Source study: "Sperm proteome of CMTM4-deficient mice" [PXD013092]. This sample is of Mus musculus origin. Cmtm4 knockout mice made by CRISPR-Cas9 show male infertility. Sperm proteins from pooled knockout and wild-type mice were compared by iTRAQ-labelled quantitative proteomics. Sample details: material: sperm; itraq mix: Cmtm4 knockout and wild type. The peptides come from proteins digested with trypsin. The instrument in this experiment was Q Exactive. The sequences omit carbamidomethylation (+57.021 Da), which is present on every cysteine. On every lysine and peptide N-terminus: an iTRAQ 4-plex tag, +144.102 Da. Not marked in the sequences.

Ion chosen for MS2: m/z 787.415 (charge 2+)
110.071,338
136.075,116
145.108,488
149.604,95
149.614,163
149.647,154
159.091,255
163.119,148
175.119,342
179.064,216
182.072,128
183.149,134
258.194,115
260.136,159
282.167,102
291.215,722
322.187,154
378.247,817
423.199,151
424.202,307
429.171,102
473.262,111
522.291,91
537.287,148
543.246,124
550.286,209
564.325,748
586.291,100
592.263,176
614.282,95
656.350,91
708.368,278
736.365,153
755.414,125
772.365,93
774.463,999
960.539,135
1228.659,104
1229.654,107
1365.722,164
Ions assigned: 291.215 [y1 +K] | 378.247 [y2 +S] | 564.325 [y3 +W] | 774.463 [y5 +PI] | 960.539 [y6 +W] | 282.167 [b1 +H] | 543.246 [b4 +GM(ox)G] | 614.282 [b5 +A] | 1228.659 [y10-CH4SO] | 550.286 [b5-CH4SO] | 736.365 [b6-CH4SO] | 586.291 [a5] | 755.414 [parent-CH4SO²⁺] | 110.071 [H immonium] | 159.091 [W immonium] | 145.108 [whole tag] | 1229.654 [y10-CH4SO M+1]
Proposed peptide: HGM(ox)GAWPIWSK
Confidence in the match: 99%
Explained intensity: 61%
From protein: Lysozyme-like protein 4 (Lyzl4, Q9D925)
Protein positions: 118-128